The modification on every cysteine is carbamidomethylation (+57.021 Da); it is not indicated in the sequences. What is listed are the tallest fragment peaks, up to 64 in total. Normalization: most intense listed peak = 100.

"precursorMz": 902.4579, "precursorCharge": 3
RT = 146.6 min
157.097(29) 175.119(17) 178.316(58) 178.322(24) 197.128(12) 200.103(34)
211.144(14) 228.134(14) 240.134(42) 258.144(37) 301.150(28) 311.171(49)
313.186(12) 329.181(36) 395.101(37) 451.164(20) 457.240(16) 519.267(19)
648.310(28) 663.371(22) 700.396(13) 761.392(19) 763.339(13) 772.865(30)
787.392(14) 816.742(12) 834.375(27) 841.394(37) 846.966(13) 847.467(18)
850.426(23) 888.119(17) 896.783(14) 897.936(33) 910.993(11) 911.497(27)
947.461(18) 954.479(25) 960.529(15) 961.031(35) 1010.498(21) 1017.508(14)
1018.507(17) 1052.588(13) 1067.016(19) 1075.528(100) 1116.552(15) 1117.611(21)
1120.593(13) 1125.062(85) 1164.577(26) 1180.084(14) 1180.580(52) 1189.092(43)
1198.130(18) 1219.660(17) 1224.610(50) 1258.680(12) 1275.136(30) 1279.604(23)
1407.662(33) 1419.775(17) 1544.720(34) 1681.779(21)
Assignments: y1 = 175.119; y4 = 519.267; y5 = 648.310; y6 = 761.392; y8 = 1017.508; y9 = 1164.577; y10 = 1279.604; y11 = 1407.662; y12 = 1544.720; y12++ = 772.865; y13 = 1681.779; y13++ = 841.394; y14++ = 897.936; y15++ = 954.479; y16++ = 1018.507; y17++ = 1075.528; y18++ = 1125.062; y19++ = 1189.092; y20++ = 1224.610; y20+++ = 816.742; y21++ = 1275.136; y21+++ = 850.426; b1 = 157.097; b2 = 258.144; b3 = 329.181; b4 = 457.240; b8 = 911.497; y17-NH3++ = 1067.016; y18-NH3++ = 1116.552; y19-H2O++ = 1180.084; y19-NH3++ = 1180.580; b2-H2O = 240.134; b3-H2O = 311.171; precursor-NH3+++ = 896.783; AQ internal = 200.103; QV internal = 228.134; TAQ internal = 301.150
Likeliest peptide: [+43.0058]-LTAQVNQIIHHQDFQQLESAWR 0.85
Elemental formula: C119H181N37O36
Calculated mass: 2704.3470 Da
Precursor mass error: +1.8 ppm
Explained intensity: 69%
Backbone bonds with an ion: 18 of 21
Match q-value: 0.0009

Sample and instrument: Sample conditions: organism: Homo sapiens; method: Orbitrap Fusion Lumos, trypsin digest, EThcD. Protease: trypsin. Fragmentation used: HCD.